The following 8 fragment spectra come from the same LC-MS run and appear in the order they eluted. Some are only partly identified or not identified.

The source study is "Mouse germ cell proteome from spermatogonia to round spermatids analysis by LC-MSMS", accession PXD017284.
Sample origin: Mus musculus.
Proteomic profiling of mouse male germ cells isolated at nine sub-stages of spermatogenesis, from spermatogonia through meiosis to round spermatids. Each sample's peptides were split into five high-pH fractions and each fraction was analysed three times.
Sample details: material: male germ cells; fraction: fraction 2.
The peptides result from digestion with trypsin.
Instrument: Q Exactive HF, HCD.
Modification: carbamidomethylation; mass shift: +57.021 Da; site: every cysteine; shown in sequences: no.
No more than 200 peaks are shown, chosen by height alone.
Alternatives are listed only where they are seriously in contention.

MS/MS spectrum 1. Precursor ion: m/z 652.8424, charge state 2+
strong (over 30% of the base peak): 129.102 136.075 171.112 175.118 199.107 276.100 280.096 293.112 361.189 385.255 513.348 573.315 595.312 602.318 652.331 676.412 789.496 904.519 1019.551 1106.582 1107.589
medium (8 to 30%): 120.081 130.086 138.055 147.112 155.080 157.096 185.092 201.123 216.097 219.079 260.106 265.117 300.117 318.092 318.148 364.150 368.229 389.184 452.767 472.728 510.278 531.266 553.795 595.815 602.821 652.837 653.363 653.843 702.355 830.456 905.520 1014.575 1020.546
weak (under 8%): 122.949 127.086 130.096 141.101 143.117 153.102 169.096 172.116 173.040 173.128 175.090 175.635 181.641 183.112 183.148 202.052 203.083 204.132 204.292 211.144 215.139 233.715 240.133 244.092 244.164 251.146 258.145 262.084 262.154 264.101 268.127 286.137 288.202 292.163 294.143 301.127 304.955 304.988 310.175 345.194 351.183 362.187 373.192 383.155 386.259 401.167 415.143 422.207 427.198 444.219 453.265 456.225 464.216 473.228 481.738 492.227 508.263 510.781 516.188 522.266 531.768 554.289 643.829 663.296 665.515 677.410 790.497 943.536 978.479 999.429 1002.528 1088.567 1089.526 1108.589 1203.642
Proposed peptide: TPSN(deam)DLYKPLR [near certain]
Interpreted peaks: 136.075 imm Y; 157.096 internal-PS-CO; 171.112 a2; 172.116 a2 M+1; 175.118 y1; 183.148 internal-PL-CO; 185.092 internal-PS; 199.107 b2; 211.144 internal-PL; 258.145 a3; 268.127 b3-H2O; 286.137 b3; 288.202 y2; 292.163 internal-YK; 300.117 internal-PSN(deam); 318.092 internal-SN(deam)D; 368.229 y3-NH3; 383.155 b4-H2O; 385.255 y3; 386.259 y3 M+1; 401.167 b4; 415.143 internal-PSN(deam)D; 452.767 y7++; 453.265 y7++ M+1; 510.278 y8++; 510.781 y8++ M+1; 513.348 y4; 516.188 b5; 553.795 y9++; 602.318 y10++; 602.821 y10++ M+1; 676.412 y5; 677.410 y5 M+1; 789.496 y6; 790.497 y6 M+1; 904.519 y7; 905.520 y7 M+1; 1002.528 y8-NH3; 1019.551 y8; 1020.546 y8 M+1; 1088.567 y9-H2O; 1106.582 y9; 1107.589 y9 M+1; 1108.589 y9 M+2; 1203.642 y10

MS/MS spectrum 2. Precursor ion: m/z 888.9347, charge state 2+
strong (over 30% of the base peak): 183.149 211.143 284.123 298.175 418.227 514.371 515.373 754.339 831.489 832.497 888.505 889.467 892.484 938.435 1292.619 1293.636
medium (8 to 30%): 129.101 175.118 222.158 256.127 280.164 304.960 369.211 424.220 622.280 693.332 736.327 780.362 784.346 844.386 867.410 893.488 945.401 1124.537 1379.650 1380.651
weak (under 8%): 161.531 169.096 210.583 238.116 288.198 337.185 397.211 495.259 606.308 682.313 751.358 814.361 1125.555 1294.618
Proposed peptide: DAPISPASVASSSSTPSSK with an M+1 precursor [near certain]
Interpreted peaks: 129.101 y1-H2O; 256.127 a3; 280.164 internal-PIS-H2O; 284.123 b3; 298.175 internal-PIS; 369.211 a4; 397.211 b4; 418.227 y4; 606.308 y6; 693.332 y7; 780.362 y8; 867.410 y9; 938.435 y10; 1124.537 y12; 1292.619 y14; 1379.650 y15; 1380.651 y15 M+1

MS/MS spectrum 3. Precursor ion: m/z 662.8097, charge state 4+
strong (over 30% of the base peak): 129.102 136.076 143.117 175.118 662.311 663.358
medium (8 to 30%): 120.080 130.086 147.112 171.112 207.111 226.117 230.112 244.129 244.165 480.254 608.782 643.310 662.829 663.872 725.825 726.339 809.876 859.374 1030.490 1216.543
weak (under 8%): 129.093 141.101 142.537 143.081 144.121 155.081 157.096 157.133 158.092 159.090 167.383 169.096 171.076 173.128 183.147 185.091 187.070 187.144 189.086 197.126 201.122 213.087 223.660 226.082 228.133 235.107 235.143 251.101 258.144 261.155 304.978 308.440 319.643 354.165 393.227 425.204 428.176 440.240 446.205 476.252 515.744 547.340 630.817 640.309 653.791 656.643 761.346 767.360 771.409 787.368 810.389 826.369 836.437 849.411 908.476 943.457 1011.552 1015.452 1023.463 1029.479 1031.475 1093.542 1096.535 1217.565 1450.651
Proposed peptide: GISTDKPSENPASFGESGDKYSAFR with an M+1 precursor [near certain]
Interpreted peaks: 120.080 imm F; 136.076 imm Y; 141.101 internal-PA-CO; 143.117 a2; 144.121 a2 M+1; 157.096 internal-PS-CO; 158.092 y1-NH3; 169.096 internal-PA; 171.076 internal-ST-H2O; 171.112 b2; 173.128 internal-IS-CO; 175.118 y1; 185.091 internal-PS; 187.070 internal-GE; 189.086 internal-ST; 201.122 internal-IS; 207.111 internal-SF-CO; 235.107 internal-SF; 244.129 internal-DK; 251.101 internal-YS; 258.144 b3; 393.227 y3; 428.176 internal-PSEN; 480.254 y4; 515.744 y9++; 608.782 y11++; 643.310 y5; 725.825 y13++; 761.346 y14++; 771.409 y6; 809.876 y15++; 826.369 y23+++; 943.457 y8; 1023.463 y19++; 1029.479 b10; 1030.490 y9; 1216.543 y11; 1450.651 y13

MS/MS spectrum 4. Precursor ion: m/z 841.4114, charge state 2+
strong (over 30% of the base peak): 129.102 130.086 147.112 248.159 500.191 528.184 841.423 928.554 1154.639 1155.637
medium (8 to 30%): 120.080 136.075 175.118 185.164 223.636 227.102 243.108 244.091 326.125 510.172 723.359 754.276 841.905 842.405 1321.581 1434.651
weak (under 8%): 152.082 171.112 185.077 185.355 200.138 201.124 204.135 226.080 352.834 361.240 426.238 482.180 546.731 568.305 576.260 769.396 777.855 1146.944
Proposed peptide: SN(deam)MGHPEPASGLAALTK [likely]
Interpreted peaks: 129.102 y1-H2O; 130.086 y1-NH3; 147.112 y1; 171.112 internal-GL; 227.102 internal-PE; 248.159 y2; 326.125 internal-MGH; 361.240 y3; 500.191 a5; 510.172 b5-H2O; 528.184 b5; 754.276 b7; 928.554 y10; 1154.639 y12; 1155.637 y12 M+1; 1321.581 b14; 1434.651 b15

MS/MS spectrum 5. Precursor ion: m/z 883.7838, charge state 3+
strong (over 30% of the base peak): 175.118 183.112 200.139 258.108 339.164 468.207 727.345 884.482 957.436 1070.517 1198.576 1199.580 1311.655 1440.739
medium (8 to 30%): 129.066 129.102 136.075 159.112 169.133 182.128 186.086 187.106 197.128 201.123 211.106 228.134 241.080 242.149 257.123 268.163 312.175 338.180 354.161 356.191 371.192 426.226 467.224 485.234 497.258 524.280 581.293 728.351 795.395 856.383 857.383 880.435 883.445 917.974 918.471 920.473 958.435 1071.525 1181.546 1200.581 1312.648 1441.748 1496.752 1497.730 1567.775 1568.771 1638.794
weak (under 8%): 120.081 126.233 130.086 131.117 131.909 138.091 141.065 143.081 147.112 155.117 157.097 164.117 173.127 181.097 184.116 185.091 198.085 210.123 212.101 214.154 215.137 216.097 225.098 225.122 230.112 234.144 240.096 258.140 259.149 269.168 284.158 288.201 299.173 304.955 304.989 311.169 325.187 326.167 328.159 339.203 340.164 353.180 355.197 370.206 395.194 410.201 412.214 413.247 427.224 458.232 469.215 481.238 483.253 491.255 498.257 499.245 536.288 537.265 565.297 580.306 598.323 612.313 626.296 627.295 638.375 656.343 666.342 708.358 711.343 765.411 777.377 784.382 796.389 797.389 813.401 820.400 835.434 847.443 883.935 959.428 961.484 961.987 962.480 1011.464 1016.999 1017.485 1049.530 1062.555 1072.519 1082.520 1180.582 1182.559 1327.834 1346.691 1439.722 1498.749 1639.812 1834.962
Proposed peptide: QVQELQSPVAAGQLQLTETEANHR with an M+2 precursor [near certain]
Interpreted peaks: 129.066 internal-AG; 143.081 internal-AA; 157.097 internal-SP-CO; 169.133 internal-PV-CO; 175.118 y1; 185.091 internal-SP; 186.086 internal-GQ; 197.128 internal-PV; 198.085 internal-QS-H2O; 200.139 a2; 210.123 b2-H2O; 211.106 b2-NH3; 214.154 internal-LQ-CO; 215.137 internal-LT; 216.097 internal-QS; 228.134 b2; 230.112 internal-QE-CO; 240.096 internal-QE-H2O; 242.149 internal-LQ; 257.123 internal-AGQ; 258.108 internal-QE; 268.163 internal-PVA; 269.168 internal-PVA M+1; 284.158 internal-SPV; 312.175 y2; 328.159 internal-AAGQ; 338.180 b3-H2O; 339.164 b3-NH3; 339.203 internal-PVAA; 340.164 b3-NH3 M+1; 353.180 internal-QEL-H2O; 355.197 internal-SPVA; 356.191 b3; 370.206 internal-QLQ; 371.192 internal-QEL; 412.214 internal-QSPV; 426.226 y3; 467.224 b4-H2O; 468.207 b4-NH3; 469.215 b4-NH3 M+1; 485.234 b4; 497.258 y4; 498.257 y4 M+1; 524.280 internal-PVAAGQ; 580.306 b5-H2O; 581.293 b5-NH3; 598.323 b5; 626.296 y5; 627.295 y5 M+1; 656.343 y11++; 708.358 b6-H2O; 727.345 y6; 728.351 y6 M+1; 784.382 y14++; 795.395 b7-H2O; 796.389 b7-NH3; 797.389 b7-NH3 M+1; 813.401 b7; 856.383 y7; 857.383 y7 M+1; 917.974 y17++; 918.471 y17++ M+1; 957.436 y8; 958.435 y8 M+1; 961.484 y18++; 961.987 y18++ M+1; 1016.999 y19-NH3++; 1062.555 b10-H2O; 1070.517 y9; 1071.525 y9 M+1; 1072.519 y9 M+2; 1180.582 y10-H2O; 1181.546 y10-NH3; 1182.559 y10-NH3 M+1; 1198.576 y10; 1199.580 y10 M+1; 1200.581 y10 M+2; 1311.655 y11; 1312.648 y11 M+1; 1439.722 y12; 1496.752 y13; 1567.775 y14; 1568.771 y14 M+1; 1638.794 y15; 1639.812 y15 M+1; 1834.962 y17

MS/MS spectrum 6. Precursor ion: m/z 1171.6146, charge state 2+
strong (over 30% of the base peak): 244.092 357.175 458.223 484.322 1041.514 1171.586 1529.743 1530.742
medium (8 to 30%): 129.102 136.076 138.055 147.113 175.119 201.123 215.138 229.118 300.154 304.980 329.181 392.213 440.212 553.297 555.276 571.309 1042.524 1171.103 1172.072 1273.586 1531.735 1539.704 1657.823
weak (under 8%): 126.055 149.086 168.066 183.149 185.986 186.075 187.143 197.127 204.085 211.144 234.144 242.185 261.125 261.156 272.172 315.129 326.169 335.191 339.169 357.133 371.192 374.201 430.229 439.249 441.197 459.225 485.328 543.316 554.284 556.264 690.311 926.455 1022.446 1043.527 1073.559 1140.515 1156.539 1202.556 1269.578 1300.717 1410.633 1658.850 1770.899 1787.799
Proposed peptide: TINEILKPYIDPEESDPVIR with an M+1 precursor [near certain]
Interpreted peaks: 136.076 imm Y; 175.119 y1; 187.143 a2; 197.127 b2-H2O; 201.123 internal-ID-CO; 215.138 b2; 229.118 internal-ID; 242.185 internal-LK; 244.092 internal-NE; 326.169 internal-IDP; 329.181 b3; 357.175 internal-INE; 430.229 a4; 440.212 b4-H2O; 441.197 b4-NH3; 458.223 b4; 459.225 b4 M+1; 484.322 y4; 485.328 y4 M+1; 553.297 b5-H2O; 554.284 b5-NH3; 571.309 b5; 926.455 y8-H2O; 1041.514 y9; 1042.524 y9 M+1; 1043.527 y9 M+2; 1156.539 y10; 1300.717 b11; 1529.743 y13; 1530.742 y13 M+1; 1531.735 y13 M+2; 1657.823 y14; 1770.899 y15

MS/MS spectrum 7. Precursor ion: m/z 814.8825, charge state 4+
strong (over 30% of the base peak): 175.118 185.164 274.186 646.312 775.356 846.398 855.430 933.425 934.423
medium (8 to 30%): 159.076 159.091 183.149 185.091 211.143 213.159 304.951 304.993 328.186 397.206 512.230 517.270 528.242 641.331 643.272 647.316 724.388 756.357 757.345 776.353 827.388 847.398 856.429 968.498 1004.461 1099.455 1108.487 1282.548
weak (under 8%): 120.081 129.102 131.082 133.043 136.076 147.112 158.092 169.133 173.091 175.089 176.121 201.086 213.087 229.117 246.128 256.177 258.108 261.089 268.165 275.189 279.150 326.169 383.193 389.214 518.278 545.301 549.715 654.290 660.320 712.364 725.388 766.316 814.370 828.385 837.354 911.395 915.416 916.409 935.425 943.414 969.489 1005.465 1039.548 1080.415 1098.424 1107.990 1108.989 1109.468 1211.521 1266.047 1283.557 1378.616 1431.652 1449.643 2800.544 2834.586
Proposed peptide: LVDPLGEMLAPSWEEHATCLASAEEQDVR with an M+3 precursor [near certain]
Interpreted peaks: 131.082 internal-AS-CO; 133.043 imm C(cam); 158.092 y1-NH3; 159.076 internal-AS; 159.091 imm W; 173.091 internal-AT; 175.118 y1; 176.121 y1 M+1; 183.149 internal-PL-CO; 185.091 internal-PS; 185.164 a2; 201.086 internal-AE; 211.143 internal-PL; 213.087 internal-DP; 213.159 b2; 256.177 y2-H2O; 258.108 internal-EQ; 261.089 internal-EM; 268.165 internal-PLG; 274.186 y2; 275.189 y2 M+1; 326.169 internal-DPL; 328.186 b3; 383.193 internal-DPLG; 389.214 y3; 397.206 internal-PLGE; 517.270 y4; 518.278 y4 M+1; 641.331 internal-PLGEML; 646.312 y5; 647.316 y5 M+1; 724.388 b7; 725.388 b7 M+1; 757.345 y6-H2O; 766.316 internal-PSWEEH; 775.356 y6; 776.353 y6 M+1; 846.398 y7; 847.398 y7 M+1; 855.430 b8; 856.429 b8 M+1; 915.416 y8-H2O; 916.409 y8-NH3; 933.425 y8; 934.423 y8 M+1; 935.425 y8 M+2; 968.498 b9; 1004.461 y9; 1005.465 y9 M+1; 1039.548 b10; 1107.990 y19++; 1108.487 y19++ M+1; 1108.989 y19++ M+2; 1378.616 y12; 1431.652 y13-H2O

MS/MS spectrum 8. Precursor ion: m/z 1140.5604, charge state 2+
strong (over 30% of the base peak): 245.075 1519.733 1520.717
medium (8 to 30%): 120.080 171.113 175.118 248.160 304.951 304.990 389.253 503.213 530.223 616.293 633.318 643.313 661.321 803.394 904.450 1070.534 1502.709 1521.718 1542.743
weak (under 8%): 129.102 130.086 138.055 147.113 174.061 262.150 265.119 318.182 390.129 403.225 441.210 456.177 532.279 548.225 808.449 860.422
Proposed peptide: EDVFGLVPFEEITGSQQQQK with an M+1 precursor [very likely]
Interpreted peaks: 120.080 imm F; 129.102 y1-H2O; 130.086 y1-NH3; 147.113 y1; 171.113 internal-GL; 245.075 b2; 318.182 internal-FGL; 403.225 y3; 503.213 internal-PFEE; 530.223 b5-H2O; 548.225 b5; 616.293 internal-PFEEI; 633.318 a6; 643.313 b6-H2O; 661.321 b6; 803.394 y7; 904.450 y8; 1502.709 y13-NH3; 1519.733 y13